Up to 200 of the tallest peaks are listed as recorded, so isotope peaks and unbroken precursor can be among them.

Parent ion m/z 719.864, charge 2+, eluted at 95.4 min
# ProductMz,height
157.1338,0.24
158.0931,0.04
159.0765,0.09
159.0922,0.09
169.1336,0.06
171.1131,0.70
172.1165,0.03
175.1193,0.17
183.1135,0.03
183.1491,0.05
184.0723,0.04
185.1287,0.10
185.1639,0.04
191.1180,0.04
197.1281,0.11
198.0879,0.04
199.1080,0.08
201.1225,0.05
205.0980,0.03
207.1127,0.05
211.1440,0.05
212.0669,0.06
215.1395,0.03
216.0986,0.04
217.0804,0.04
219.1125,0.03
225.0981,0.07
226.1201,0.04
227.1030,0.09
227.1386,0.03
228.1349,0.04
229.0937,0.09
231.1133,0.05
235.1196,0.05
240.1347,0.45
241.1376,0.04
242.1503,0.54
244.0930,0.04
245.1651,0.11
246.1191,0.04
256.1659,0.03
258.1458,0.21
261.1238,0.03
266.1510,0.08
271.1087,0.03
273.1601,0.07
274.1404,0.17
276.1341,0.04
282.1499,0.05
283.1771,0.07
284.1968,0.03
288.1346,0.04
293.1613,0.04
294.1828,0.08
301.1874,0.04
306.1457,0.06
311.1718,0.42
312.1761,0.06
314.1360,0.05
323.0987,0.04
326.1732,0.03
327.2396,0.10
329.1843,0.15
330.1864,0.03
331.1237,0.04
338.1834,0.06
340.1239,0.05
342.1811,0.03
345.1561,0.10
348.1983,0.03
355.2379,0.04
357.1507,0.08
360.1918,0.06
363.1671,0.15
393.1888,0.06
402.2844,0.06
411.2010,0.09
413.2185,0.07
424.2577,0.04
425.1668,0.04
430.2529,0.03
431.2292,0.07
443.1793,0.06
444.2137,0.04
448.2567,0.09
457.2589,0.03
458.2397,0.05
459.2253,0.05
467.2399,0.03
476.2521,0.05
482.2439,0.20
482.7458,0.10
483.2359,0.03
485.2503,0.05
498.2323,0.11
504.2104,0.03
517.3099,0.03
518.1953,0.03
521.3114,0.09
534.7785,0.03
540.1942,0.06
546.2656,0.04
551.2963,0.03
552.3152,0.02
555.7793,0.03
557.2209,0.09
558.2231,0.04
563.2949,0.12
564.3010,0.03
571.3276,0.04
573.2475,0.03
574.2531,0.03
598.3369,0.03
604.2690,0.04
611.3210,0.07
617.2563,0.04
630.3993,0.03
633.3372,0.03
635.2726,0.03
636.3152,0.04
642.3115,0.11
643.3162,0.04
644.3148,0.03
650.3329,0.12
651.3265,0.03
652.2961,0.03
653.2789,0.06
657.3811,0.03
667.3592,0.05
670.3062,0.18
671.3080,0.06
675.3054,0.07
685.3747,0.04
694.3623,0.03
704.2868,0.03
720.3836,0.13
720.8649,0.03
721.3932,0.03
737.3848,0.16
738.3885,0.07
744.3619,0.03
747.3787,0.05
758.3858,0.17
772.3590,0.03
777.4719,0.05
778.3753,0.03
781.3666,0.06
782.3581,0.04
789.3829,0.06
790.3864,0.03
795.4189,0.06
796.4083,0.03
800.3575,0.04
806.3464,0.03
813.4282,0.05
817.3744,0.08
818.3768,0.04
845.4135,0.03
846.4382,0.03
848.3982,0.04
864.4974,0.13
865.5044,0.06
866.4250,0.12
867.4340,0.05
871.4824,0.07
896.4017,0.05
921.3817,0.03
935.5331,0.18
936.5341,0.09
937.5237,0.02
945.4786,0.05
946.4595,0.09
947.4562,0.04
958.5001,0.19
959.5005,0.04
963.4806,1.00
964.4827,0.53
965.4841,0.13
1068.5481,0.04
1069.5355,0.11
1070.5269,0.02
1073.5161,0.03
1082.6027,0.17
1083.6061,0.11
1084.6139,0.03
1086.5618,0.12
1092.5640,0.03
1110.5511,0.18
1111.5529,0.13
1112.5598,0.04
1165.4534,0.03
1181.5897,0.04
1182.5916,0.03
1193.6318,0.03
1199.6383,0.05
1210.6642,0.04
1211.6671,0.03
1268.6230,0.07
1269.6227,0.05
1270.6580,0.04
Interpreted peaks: y2 at 294.1828; y4 at 521.3114; y6 at 737.3848; y7 at 866.4250; y8 at 963.4806; y8(2+) at 482.2439; y9 at 1110.5511; y9(2+) at 555.7793; y10 at 1181.5897; y11 at 1268.6230; b2 at 171.1131; b3 at 258.1458; b4 at 329.1843; b5 at 476.2521; b8 at 789.3829; y6-H2O(2+) at 360.1918; y8-H2O at 945.4786; y8-NH3 at 946.4595; b3-H2O at 240.1347; b4-H2O at 311.1718; b5-H2O at 458.2397; a4 at 301.1874; a5 at 448.2567; int SAF-H2O at 288.1346; int SAF at 306.1457; int PES at 314.1360; int SEN at 331.1237; int PESE at 443.1793; int SENL at 444.2137; int PESEN at 557.2209; int PESENL at 670.3062; b2+i at 172.1165; b3-H2O+i at 241.1376; b4-H2O+i at 312.1761; b4+i at 330.1864; y8(2+)+i at 482.7458; int PESEN+i at 558.2231; int PESENL+i at 671.3080; y6+i at 738.3885; b8+i at 790.3864; y7+i at 867.4340; y8-NH3+i at 947.4562; y8+i at 964.4827; y8+2i at 965.4841; y9+i at 1111.5529; y9+2i at 1112.5598; y10+i at 1182.5916; y11+i at 1269.6227
Best candidate: GISAFPESENLFK
Reliability: 99%
Elemental formula: C66H99N15O21 | Calculated mass: 1437.7140 Da | Explained intensity: 41% | Cleavages seen: 9 of 12 | Organism: Bombyx mori | Stretches of unproven order: G1-I2, N10-L11, F12-K13

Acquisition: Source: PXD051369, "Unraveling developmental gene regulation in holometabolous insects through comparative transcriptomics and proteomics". Sample from Bombyx mori. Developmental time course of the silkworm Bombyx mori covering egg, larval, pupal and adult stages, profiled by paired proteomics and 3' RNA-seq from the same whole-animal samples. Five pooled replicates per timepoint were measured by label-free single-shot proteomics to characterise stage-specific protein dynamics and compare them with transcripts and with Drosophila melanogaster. Experimental condition: material: whole animal; time: egg, freshly laid (white); stage: egg. Proteins were proteolysed with trypsin. MS2 spectra: HCD, acquired on Orbitrap Exploris 480.